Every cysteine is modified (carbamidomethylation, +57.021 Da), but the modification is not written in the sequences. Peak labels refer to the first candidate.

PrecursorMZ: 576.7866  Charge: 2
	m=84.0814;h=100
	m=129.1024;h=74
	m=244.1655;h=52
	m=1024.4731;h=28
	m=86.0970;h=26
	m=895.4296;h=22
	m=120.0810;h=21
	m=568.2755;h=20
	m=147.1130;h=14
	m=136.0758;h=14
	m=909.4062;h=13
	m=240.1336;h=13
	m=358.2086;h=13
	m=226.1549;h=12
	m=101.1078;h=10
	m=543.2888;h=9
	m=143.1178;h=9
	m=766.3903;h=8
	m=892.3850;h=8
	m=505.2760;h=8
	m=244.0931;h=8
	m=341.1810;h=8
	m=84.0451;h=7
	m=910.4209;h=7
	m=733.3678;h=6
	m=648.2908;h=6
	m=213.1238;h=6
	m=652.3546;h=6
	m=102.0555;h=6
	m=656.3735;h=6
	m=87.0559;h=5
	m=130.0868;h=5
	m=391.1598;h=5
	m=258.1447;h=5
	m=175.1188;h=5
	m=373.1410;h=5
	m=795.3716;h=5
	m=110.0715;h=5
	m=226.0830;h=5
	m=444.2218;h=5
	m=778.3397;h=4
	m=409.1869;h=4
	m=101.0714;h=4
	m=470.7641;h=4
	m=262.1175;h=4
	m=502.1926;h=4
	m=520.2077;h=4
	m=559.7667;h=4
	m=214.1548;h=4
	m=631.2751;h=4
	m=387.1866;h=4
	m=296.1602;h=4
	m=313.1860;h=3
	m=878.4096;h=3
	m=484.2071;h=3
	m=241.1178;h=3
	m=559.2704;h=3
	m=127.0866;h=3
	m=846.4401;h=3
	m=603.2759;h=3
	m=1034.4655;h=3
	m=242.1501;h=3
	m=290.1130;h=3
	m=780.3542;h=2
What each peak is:
147.1130 y1
244.1655 y2
358.2086 y3
505.2760 y4
766.3903 y6
895.4296 y7
1024.4731 y8
258.1447 b2
387.1866 b3
648.2908 b5
795.3716 b6
909.4062 b7
129.1024 y1-18
130.0868 y1-17
226.1549 y2-18
341.1810 y3-17
878.4096 y7-17
240.1336 b2-18
241.1178 b2-17
484.2071 b4-17
631.2751 b5-17
778.3397 b6-17
892.3850 b7-17
101.1078 a1
568.2755 precursor-17^2
226.0830 internal-EN-18
244.0931 internal-EN
262.1175 internal-NF
391.1598 internal-ENF
409.1869 internal-NFF
520.2077 internal-EENF
84.0451 imm. E-18
84.0814 imm. K-17
87.0559 imm. N
102.0555 imm. E
120.0810 imm. F
Proposed peptide: KEENFFNPK
How sure: very strong, 99%
Mods: none
Calculated mass: 1151.5611 Da
Precursor error: -2.1 ppm
Share of listed intensity explained: 77%
Source protein: Insulin-like growth factor 2 mRNA-binding protein 2 (IGF2BP2, Q9Y6M1)
Protein's organism: Homo sapiens
Order not shown by the fragments: N4-F5

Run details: organism=Homo sapiens. Conditions of this sample: run type: fraction series; strain: Hep3B; material: cells; health: hepatocellular carcinoma; method: Q Exactive, data-dependent LC-MS/MS; fraction: fraction 24. Peptides were fragmented with HCD.